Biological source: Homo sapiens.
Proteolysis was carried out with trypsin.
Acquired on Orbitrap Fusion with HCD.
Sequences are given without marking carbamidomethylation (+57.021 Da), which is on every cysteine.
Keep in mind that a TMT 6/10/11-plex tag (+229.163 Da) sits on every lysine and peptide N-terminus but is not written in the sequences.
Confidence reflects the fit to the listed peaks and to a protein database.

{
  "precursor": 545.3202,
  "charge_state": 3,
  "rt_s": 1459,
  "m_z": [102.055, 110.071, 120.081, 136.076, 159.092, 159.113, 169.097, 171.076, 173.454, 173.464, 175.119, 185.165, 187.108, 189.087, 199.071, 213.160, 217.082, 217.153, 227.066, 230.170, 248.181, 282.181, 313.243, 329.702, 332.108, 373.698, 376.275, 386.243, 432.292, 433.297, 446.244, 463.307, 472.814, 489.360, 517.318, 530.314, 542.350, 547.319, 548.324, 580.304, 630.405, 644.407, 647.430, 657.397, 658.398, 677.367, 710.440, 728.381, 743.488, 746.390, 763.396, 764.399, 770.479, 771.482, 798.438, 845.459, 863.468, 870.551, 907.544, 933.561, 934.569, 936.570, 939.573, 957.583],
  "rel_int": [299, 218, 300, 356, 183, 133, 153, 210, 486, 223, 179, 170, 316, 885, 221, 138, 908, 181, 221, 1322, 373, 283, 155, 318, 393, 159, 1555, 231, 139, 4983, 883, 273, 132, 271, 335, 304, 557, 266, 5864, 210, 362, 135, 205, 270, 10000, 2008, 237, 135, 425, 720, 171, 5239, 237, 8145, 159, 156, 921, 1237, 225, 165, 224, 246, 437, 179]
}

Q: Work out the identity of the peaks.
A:
m/z 376.275: y1 +K
m/z 433.297: y2 +G
m/z 217.153: y2(2+)
m/z 548.324: y3 +D
m/z 677.367: y4 +E
m/z 764.399: y5 +S
m/z 863.468: y6 +V
m/z 446.244: b2 +SE
m/z 658.398: b4 +VL
m/z 771.482: b5 +L
m/z 870.551: b6 +V
m/z 957.583: b7 +S
m/z 530.314: y3-H2O
m/z 746.390: y5-H2O
m/z 373.698: y5-H2O(2+)
m/z 845.459: y6-H2O
m/z 939.573: b7-H2O
m/z 517.318: a3
m/z 630.405: a4
m/z 743.488: a5
m/z 159.113: int. VS-CO
m/z 169.097: int. VS-H2O
m/z 185.165: int. VL-CO
m/z 187.108: int. VS
m/z 189.087: int. SE-CO
m/z 199.071: int. SE-H2O
m/z 213.160: int. VL
m/z 217.082: int. SE
m/z 332.108: int. SED
m/z 102.055: imm. E
m/z 230.170: intact tag

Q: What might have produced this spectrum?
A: SEVLLVSEDGK
Conf.: secure

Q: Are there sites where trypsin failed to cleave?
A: No.